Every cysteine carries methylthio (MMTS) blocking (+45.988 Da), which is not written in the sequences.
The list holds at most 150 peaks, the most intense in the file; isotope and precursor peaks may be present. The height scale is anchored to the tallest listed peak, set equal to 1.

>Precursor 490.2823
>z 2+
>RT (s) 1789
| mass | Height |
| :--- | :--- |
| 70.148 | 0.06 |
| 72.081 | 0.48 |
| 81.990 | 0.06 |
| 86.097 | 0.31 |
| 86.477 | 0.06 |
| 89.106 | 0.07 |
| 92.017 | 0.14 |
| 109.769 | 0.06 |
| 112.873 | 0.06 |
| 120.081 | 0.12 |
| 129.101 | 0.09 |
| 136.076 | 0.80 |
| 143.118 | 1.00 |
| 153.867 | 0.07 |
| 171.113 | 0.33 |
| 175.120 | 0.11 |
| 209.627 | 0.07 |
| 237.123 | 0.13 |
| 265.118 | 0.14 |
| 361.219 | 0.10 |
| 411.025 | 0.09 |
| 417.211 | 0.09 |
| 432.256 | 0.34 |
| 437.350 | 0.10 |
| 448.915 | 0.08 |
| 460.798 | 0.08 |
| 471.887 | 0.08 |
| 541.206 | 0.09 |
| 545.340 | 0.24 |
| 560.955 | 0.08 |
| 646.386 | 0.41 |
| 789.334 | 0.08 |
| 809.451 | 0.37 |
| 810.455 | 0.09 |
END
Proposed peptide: AVYTIASVR, probability 0.99
Monoisotopic mass: 978.5498 Da
Mass error: +0.2 ppm
Share of listed intensity explained: 76%
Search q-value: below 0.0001
Protein's organism: Diaphorina citri
Measured neutral mass: 978.550 Da
Residues whose order the peaks leave open: A1-V2, S7-V8
Fragment ions:
72.08: imm. V
86.10: imm. L/I
136.08: imm. Y
143.12: a2
171.11: b2
175.12: y1
237.12: internal YT-CO
265.12: internal YT
361.22: y3
417.21: b4-H2O
432.26: y4
545.34: y5
646.39: y6
809.45: y7
810.46: y7 iso1

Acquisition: The sample originates from Diaphorina citri. Proteolysis was carried out with trypsin. Run on Q Exactive.